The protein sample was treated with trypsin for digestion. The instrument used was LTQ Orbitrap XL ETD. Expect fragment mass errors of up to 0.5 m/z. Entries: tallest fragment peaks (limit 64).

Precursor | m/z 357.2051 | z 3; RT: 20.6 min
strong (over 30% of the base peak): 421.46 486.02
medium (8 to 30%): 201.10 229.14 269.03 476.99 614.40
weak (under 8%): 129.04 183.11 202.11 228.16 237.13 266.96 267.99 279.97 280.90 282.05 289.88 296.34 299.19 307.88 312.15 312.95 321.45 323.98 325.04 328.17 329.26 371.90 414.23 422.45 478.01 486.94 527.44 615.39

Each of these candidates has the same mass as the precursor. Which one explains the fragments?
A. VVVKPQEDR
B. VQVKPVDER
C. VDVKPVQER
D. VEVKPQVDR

D
A count of matched b and y ions gives 2 for A, 6 for B, 1 for C and 9 for D.

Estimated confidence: secure
Peak assignments:
a2 201.10
b2 229.14
b5-NH3++ 269.03
y5++ 307.88
y6++ 371.90
y7++ 421.46
y8-H2O++ 476.99
y8++ 486.02
y5 614.40
y5 isotope 615.39